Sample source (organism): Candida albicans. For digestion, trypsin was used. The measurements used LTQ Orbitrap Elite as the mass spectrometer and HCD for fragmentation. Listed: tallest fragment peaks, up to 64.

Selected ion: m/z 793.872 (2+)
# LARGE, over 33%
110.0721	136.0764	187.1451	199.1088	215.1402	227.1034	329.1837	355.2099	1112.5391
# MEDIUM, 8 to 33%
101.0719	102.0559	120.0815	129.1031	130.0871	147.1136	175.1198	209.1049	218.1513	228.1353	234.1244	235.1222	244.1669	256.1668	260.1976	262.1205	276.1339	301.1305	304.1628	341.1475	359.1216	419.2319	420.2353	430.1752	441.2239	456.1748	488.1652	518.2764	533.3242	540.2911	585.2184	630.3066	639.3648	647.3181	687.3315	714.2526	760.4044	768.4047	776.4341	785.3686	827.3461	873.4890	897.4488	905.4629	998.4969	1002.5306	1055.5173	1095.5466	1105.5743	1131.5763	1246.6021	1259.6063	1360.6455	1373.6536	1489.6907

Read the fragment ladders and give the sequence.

With a charge of 2+, the precursor at m/z 793.872 amounts to 1585.729 Da as a neutral molecule.

y-ion series, C-terminus onward, starting at 19.018 (water plus a proton):
y1 147.1136: +128.0958 = K
y2 218.1513: +71.0377 = A
y3 355.2099: +137.0586 = H
y4 518.2764: +163.0665 = Y
y5 647.3181: +129.0417 = E
y6 760.4044: +113.0863 = L/I
y7 873.4890: +113.0846 = L/I
y8 1002.5306: +129.0416 = E
y9 1131.5763: +129.0457 = E
y10 1246.6021: +115.0258 = D
y11 1360.6455: +114.0434 = N
y12 1489.6907: +129.0452 = E
The whole peptide (MH+) lies 97.05 above the last y ion, matching P

b series, N-terminal end first, starting from the mass of a proton (1.007):
b2 227.1034: +226.0961 = a gap that could be E + P
b3 341.1475: +114.0441 = N
b4 456.1748: +115.0273 = D
b5 585.2184: +129.0436 = E
b7 827.3461: +242.1277 = a gap that could be E + L/I, or K + N

This spectrum was matched to PENDEELIEYHAK, which has a computed mass of 1585.726 Da. The ladders do not distinguish L from I.

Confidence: confident
What each peak is:
immonium E: 102.0559
immonium H: 110.0721
y1-H2O+: 129.1031
y1-NH3+: 130.0871
immonium Y: 136.0764
y1+: 147.1136
a2+: 199.1088
int. HA: 209.1049
y2+: 218.1513
b2+: 227.1034
int. YH: 301.1305
b3+: 341.1475
y3+: 355.2099
int. END: 359.1216
int. EYH: 430.1752
b4+: 456.1748
int. ENDE: 488.1652
y4+: 518.2764
b5+: 585.2184
y5+: 647.3181
y6+: 760.4044
precursor-NH3++: 785.3686
b7+: 827.3461
y7+: 873.4890
y8+: 1002.5306
y9+: 1131.5763
y10+: 1246.6021
y11+: 1360.6455
y12+: 1489.6907